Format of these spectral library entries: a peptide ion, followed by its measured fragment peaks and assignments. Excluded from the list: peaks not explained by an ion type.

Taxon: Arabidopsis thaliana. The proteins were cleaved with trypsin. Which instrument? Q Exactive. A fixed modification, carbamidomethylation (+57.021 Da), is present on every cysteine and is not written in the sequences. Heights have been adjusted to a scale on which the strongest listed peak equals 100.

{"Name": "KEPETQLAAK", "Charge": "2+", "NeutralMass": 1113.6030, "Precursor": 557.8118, "mass_to_charge": [129.103, 130.087, 147.114, 199.109, 200.141, 201.126, 209.094, 218.151, 227.104, 230.116, 240.136, 241.119, 258.147, 289.189, 310.141, 328.152, 343.201, 359.156, 402.275, 420.237, 429.244, 456.210, 530.332, 549.303, 569.298, 631.382, 713.352, 760.429, 839.467, 857.478, 968.512, 986.519], "abundance": [100, 6, 11, 4, 1, 1, 1, 7, 7, 3, 37, 3, 9, 7, 3, 5, 1, 1, 8, 4, 22, 9, 4, 1, 10, 14, 2, 7, 2, 74, 6, 11], "label": ["y1-18", "y1-17", "y1", "int(EP-28)", "y2-18", "y2-17", "int(EP-18)", "y2", "int(EP)", "int(TQ)", "b2-18", "b2-17", "b2", "y3", "int(PET-18)", "int(PET)", "int(TQL)", "int(ETQ)", "y4", "y8-18^2+", "y8^2+", "int(PETQ)", "y5", "p-17^2+", "int(PETQL)", "y6", "b6", "y7", "y8-18", "y8", "b9", "y9"]}
Estimated probability: 0.99

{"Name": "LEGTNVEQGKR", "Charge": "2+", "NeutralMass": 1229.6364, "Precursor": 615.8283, "mass_to_charge": [159.077, 175.120, 186.125, 215.140, 243.135, 300.156, 314.184, 315.165, 357.178, 360.236, 415.729, 485.760, 486.261, 488.296, 494.765, 550.278, 559.284, 716.405, 830.453, 931.506, 970.511, 971.487, 988.522, 1117.560], "abundance": [7, 43, 8, 68, 32, 6, 6, 6, 53, 17, 5, 6, 6, 30, 28, 6, 9, 25, 53, 8, 9, 15, 100, 20], "label": ["int(GT)", "y1", "int(GK)", "a2", "b2", "b3", "int(QGK)", "int(TNV)", "int(VEQ)", "y3", "y7^2+", "y9-18^2+", "y9-18^2+ iso1", "y4", "y9^2+", "y10-18^2+", "y10^2+", "y6", "y7", "y8", "y9-18", "y9-17", "y9", "y10"]}
Estimated probability: 0.99

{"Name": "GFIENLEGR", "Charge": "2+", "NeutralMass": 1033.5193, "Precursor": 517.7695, "mass_to_charge": [120.082, 158.093, 175.120, 177.103, 205.098, 215.140, 228.136, 232.142, 243.135, 318.183, 357.180, 361.184, 474.270, 544.249, 571.283, 588.313, 699.345, 717.356, 830.442], "abundance": [100, 7, 28, 58, 25, 16, 4, 29, 14, 5, 6, 18, 14, 5, 7, 64, 13, 100, 48], "label": ["immonium F", "y1-17", "y1", "a2", "b2", "int(IE-28)", "int(NL)", "y2", "int(IE)", "b3", "int(IEN)", "y3", "y4", "b5-17", "y5-17", "y5", "y6-18", "y6", "y7"]}
Estimated probability: 0.99

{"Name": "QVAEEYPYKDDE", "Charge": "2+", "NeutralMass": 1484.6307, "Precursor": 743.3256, "mass_to_charge": [136.077, 148.061, 200.141, 210.125, 228.136, 271.179, 281.163, 282.146, 299.173, 312.122, 330.132, 389.219, 410.209, 411.190, 465.208, 504.245, 506.210, 539.249, 540.230, 619.279, 669.280, 702.317, 734.822, 748.320, 766.330, 929.389, 962.436, 1187.471, 1258.522], "abundance": [19, 8, 67, 8, 21, 6, 7, 15, 6, 5, 22, 28, 5, 17, 8, 12, 38, 17, 5, 19, 6, 8, 5, 6, 100, 30, 5, 5, 22], "label": ["immonium Y", "y1", "a2", "b2-18", "b2", "a3", "b3-18", "b3-17", "b3", "int(AEE-18)", "int(AEE)", "int(PYK)", "b4-18", "b4-17", "y7^2+", "int(PYKD)", "y4", "b5-18", "b5-17", "int(PYKDD)", "y5", "b6-18", "p-17^2+", "y6-18", "y6", "y7", "b8-18", "y9", "y10"]}
Estimated probability: 0.99

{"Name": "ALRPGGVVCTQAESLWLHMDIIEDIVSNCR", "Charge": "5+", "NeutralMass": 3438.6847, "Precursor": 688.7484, "mass_to_charge": [133.044, 159.093, 175.120, 187.109, 201.125, 215.140, 225.100, 227.068, 229.119, 230.115, 243.135, 245.078, 335.152, 341.231, 358.163, 375.736, 384.137, 390.147, 410.244, 449.194, 455.752, 519.198, 536.228, 552.328, 570.310, 605.823, 617.289, 623.402, 635.297, 651.398, 722.472, 748.380, 750.470, 863.412, 910.498, 988.516, 992.453, 1011.540, 1111.555, 1168.107, 1346.669, 1601.735], "abundance": [9, 4, 7, 3, 7, 5, 7, 5, 4, 5, 4, 4, 4, 7, 9, 4, 3, 3, 4, 16, 6, 3, 100, 4, 4, 8, 3, 9, 77, 30, 8, 10, 27, 11, 9, 3, 7, 4, 24, 13, 8, 3], "label": ["immonium C(cam)", "immonium W", "y1", "int(VS)", "int(SL)", "int(IE-28)", "y3^2+", "int(ED-18)", "int(DI)", "int(TQ)", "int(IE)", "int(ED)", "y2", "b3", "int(IED)", "b8^2+", "int(HMD)", "int(CTQ)", "int(PGGVV)", "y3", "b9^2+", "y4-17", "y4", "b6", "b11^2+", "b12^2+", "y5-18", "a7", "y5", "b7", "a8", "y6", "b8", "y7", "b9", "b18^2+", "y8", "b10", "b20^2+", "b21^2+", "b24^2+", "y13"]}
Estimated probability: 0.99